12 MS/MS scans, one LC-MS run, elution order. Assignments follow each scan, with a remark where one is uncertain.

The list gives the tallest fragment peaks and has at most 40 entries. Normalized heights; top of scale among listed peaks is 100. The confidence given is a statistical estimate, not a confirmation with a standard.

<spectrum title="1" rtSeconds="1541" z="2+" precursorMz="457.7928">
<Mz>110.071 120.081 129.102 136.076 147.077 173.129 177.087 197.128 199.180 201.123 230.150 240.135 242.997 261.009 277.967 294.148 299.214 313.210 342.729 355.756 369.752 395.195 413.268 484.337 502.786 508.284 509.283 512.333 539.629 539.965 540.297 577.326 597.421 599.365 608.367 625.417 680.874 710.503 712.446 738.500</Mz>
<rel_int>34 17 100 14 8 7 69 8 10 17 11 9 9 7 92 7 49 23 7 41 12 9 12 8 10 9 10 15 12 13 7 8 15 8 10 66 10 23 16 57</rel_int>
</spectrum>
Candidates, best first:
1. KRQVLLSA (confidence 60%)
2. GAKRVIISA (confidence 10%)
More than one sequence is compatible with the scan.
Measured neutral mass: 913.571 Da
Explained peaks under the best match:
ion	m/z
y(2)	177.087
b(3)	413.268
b(4)	512.333
b(5)	625.417
b(5)²⁺	313.210
b(6)	738.500
b(6)²⁺	369.752
a(4)	484.337
a(5)	597.421
a(6)	710.503

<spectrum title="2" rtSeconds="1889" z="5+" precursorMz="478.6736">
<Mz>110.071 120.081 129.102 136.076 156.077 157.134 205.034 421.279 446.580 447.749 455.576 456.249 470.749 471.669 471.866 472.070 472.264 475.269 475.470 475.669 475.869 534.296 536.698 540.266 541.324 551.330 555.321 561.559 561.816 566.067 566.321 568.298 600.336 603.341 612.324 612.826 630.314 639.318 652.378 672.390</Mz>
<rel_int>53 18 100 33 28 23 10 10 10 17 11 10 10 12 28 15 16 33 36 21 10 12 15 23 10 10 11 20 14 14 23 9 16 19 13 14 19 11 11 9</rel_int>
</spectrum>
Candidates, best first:
1. KKVNARERIVGWYHTGPKLH (confidence 60%)
Measured neutral mass: 2388.332 Da
Explained peaks:
ion	m/z
y(1)	156.077
y(5)	551.330
y(6)	652.378
b(2)²⁺	129.102
y(5)-NH3	534.296
y(11)-NH3²⁺	639.318
p-NH3⁵⁺	475.269
Imm-H	110.071
Imm-Y	136.076
p-NH3⁵⁺ M+1	475.470
p-NH3⁵⁺ M+2	475.669
p-NH3⁵⁺ M+3	475.869

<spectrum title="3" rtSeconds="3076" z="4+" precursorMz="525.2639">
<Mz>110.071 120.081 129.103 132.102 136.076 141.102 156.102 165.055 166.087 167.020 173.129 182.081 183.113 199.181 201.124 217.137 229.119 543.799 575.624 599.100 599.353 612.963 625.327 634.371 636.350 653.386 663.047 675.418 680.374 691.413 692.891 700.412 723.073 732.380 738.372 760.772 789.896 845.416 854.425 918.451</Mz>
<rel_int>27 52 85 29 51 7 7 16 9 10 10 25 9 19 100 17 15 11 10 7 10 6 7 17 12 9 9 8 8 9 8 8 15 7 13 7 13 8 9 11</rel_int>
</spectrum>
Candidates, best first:
1. AAVFRGRMSMKEVDEQML (confidence 85%)
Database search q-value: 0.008
Measured neutral mass: 2097.026 Da
Explained peaks:
ion	m/z
y(1)	132.102
b(13)²⁺	732.380
b(14)²⁺	789.896
b(15)²⁺	854.425
b(16)²⁺	918.451
b(15)-H2O²⁺	845.416
Imm-F	120.081

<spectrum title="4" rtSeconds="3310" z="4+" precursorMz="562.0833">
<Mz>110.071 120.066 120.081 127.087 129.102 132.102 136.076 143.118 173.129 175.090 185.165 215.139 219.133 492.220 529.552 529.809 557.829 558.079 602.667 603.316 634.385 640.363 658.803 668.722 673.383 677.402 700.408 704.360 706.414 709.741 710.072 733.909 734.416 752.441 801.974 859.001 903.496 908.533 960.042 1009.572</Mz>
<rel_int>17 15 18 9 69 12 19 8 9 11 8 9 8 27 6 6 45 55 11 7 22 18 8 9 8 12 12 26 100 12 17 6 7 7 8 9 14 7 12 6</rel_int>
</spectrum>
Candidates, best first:
1. KSEKRTFLRQALEARLVSL (confidence 90%)
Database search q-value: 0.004
Source protein: 26S proteasome non-ATPase regulatory subunit 11 (PSMD11, O00231)
Taxon: Homo sapiens
Measured neutral mass: 2244.304 Da
Explained peaks:
ion	m/z
y(1)	132.102
y(2)	219.133
y(16)³⁺	634.385
y(17)³⁺	677.402
y(18)³⁺	706.414
b(11)²⁺	673.383
p-NH3⁴⁺	557.829
Imm-F	120.081
p-NH3⁴⁺ M+1	558.079

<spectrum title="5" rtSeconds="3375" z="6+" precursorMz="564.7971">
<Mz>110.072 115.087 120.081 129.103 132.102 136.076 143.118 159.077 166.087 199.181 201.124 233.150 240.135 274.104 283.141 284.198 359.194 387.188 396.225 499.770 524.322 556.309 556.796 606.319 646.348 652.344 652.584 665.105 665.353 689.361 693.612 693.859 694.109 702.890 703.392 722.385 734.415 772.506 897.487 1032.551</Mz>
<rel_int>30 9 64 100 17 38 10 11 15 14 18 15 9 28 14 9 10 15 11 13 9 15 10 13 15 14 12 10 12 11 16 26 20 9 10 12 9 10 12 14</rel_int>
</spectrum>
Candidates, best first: no confident match
Measured neutral mass: 3382.739 Da

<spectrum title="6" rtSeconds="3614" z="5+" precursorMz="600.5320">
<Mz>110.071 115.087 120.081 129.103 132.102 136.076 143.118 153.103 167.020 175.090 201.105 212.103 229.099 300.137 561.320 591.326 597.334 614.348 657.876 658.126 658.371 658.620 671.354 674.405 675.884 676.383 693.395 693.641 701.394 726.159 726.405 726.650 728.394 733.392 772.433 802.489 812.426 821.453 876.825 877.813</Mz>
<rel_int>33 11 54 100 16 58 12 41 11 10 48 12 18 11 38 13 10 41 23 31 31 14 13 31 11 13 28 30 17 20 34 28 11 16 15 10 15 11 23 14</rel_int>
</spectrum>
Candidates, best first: not identified
Measured neutral mass: 2997.624 Da

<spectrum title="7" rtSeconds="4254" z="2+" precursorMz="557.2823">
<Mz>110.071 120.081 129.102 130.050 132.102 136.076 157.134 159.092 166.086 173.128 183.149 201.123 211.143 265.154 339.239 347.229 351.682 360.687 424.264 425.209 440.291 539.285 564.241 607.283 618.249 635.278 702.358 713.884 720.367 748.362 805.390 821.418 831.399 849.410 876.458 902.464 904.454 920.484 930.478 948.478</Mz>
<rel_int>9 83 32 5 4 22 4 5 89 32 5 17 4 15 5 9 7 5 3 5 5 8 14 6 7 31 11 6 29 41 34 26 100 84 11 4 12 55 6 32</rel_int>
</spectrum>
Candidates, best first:
1. (ac)-SYDRAITVF (confidence 98%)
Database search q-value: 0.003
Source protein: Proteasome subunit alpha type-7 (PSMA7, O14818)
Taxon: Homo sapiens
Measured neutral mass: 1112.550 Da
Explained peaks:
ion	m/z
y(1)	166.086
y(2)	265.154
b(1)	130.050
b(4)	564.241
b(5)	635.278
b(6)	748.362
b(7)	849.410
b(7)²⁺	425.209
b(8)	948.478
b(5)-NH3	618.249
b(7)-H2O	831.399
a(5)	607.283
a(6)	720.367
a(7)	821.418
a(8)	920.484
int. TV-CO	173.128
int. TV	201.123
Imm-F	120.081
Imm-Y	136.076

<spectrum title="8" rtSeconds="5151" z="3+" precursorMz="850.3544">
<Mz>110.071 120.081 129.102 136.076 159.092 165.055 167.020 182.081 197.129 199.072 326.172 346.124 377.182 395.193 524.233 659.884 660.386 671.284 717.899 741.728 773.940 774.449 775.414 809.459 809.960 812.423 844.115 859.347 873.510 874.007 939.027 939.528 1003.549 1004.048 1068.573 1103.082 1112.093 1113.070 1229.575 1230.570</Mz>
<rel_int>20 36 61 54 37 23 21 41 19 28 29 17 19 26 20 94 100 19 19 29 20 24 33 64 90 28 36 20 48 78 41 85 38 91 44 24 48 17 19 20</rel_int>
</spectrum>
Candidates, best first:
1. EDDKDDSVWFLDHDYLENMY (confidence 60%)
Measured neutral mass: 2548.041 Da
Explained peaks:
ion	m/z
y(1)	182.081
b(14)²⁺	859.347
Imm-H	110.071
Imm-F	120.081
Imm-Y	136.076
Imm-W	159.092

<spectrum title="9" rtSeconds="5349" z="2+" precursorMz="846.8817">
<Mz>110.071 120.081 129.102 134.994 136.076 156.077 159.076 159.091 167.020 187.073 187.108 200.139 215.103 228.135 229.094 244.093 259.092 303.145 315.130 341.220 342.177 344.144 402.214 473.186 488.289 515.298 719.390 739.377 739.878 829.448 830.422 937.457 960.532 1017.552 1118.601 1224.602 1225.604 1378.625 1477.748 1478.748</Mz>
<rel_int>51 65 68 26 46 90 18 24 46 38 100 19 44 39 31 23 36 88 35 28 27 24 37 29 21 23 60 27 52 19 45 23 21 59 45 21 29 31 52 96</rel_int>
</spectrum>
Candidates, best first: no peptide assigned
Measured neutral mass: 1691.749 Da

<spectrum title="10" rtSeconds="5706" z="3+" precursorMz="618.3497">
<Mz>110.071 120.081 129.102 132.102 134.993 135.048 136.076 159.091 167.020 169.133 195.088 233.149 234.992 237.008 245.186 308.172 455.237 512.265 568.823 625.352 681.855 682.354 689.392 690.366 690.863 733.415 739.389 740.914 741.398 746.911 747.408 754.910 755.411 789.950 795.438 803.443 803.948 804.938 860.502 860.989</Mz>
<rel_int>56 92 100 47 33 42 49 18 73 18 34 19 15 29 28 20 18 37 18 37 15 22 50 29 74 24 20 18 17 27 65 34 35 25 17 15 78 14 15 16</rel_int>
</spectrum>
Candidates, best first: no confident match
Measured neutral mass: 1852.027 Da

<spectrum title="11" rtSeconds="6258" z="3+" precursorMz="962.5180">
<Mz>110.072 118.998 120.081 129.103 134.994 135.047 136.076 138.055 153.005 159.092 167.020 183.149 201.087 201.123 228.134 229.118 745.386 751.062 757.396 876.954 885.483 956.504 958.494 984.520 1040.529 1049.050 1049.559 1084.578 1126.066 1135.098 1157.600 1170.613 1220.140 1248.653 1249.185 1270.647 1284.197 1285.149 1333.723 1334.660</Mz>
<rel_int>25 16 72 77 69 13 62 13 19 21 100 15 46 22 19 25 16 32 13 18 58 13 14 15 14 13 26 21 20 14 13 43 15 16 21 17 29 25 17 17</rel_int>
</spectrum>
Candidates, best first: unidentified
Measured neutral mass: 2884.532 Da

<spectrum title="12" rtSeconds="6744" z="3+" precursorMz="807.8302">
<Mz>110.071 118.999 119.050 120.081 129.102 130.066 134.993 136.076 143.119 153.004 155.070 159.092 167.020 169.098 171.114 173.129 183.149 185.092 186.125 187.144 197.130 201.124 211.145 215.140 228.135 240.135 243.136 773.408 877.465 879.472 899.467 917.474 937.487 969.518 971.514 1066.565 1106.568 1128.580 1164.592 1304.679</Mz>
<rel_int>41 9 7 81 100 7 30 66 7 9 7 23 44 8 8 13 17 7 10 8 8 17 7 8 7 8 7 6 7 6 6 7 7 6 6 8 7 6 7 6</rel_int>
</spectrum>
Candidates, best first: unassigned
Measured neutral mass: 2420.469 Da

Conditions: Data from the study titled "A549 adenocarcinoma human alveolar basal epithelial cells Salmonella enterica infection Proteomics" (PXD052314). The study's record names Escherichia coli and Homo sapiens. Conditions of this sample: strain: A549; material: cells. The peptides were analyzed without enzymatic digestion. Instrument: Orbitrap Exploris 480 (fragmentation by HCD).